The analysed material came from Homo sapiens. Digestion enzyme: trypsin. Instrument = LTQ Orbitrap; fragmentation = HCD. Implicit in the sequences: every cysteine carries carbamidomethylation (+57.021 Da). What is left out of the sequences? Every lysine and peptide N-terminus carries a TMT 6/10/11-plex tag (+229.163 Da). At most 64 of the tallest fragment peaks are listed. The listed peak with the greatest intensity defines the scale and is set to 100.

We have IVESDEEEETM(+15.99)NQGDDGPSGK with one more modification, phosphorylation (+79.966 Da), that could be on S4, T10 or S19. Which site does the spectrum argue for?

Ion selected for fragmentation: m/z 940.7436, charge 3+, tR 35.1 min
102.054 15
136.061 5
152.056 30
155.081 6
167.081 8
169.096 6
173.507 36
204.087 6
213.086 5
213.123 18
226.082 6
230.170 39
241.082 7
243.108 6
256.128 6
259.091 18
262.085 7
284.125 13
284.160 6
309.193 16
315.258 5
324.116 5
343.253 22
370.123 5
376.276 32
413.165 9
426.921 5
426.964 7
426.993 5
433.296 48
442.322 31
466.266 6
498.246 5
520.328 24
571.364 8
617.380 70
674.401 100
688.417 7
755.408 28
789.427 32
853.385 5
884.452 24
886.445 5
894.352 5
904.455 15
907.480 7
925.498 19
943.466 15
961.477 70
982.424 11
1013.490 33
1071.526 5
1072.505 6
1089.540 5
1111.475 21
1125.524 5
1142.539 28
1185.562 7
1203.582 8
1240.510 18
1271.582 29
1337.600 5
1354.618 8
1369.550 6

The modification is assigned to S4: IVES(+79.97)DEEEETM(+15.99)NQGDDGPSGK. The ions b6 at 982.424, b7 at 1111.475 and b8 at 1240.510 fit S4 and not T10. It is S4, and not S19, that fits y4 at 617.380, y5 at 674.401 and y8 at 961.477.

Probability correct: 0.99
Interpreted peaks: imm. E = 102.054; int. GP = 155.081; cleaved tag = 230.170; int. EE-H2O = 241.082; int. NQ = 243.108; int. EE = 259.091; int. M(+15.99)N = 262.085; y4++ = 309.193; a1 = 315.258; b1 = 343.253; y1 = 376.276; y2 = 433.296; b2 = 442.322; y3 = 520.328; b3 = 571.364; y4 = 617.380; y5 = 674.401; b5-H3PO4 = 755.408; y6 = 789.427; b5 = 853.385; b6-H3PO4 = 884.452; y7-H2O = 886.445; y7 = 904.455; y8-H2O = 943.466; y8 = 961.477; b6 = 982.424; b7-H3PO4 = 1013.490; y9-H2O = 1071.526; y9-NH3 = 1072.505; y9 = 1089.540; b7 = 1111.475; b8-H3PO4 = 1142.539; y10-H2O = 1185.562; y10 = 1203.582; b8 = 1240.510; b9-H3PO4 = 1271.582; b9 = 1369.550